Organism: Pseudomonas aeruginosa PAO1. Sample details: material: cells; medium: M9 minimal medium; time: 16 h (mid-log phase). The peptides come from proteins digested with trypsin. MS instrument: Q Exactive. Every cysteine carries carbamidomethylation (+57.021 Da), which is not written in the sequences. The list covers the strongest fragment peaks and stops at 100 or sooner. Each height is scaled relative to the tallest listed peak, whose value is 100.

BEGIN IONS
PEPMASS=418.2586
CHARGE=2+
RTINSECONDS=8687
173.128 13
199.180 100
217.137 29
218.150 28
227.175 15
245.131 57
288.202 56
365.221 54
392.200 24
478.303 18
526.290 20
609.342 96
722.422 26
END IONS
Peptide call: LLMLFAK
ID confidence: 0.99
Modifications: none
Monoisotopic mass: 834.5037 Da
Precursor mass error: -1.3 ppm
Cleavages seen: 5 of 6
From protein: Phosphomannomutase/phosphoglucomutase (algC, P26276)
Species: Pseudomonas aeruginosa
Assigned peaks:
mz,ion
199.180,a(2)
217.137,internal-LM-CO
218.150,y(2)
227.175,b(2)
245.131,internal-LM
365.221,y(3)
392.200,internal-MLF
478.303,y(4)
609.342,y(5)
722.422,y(6)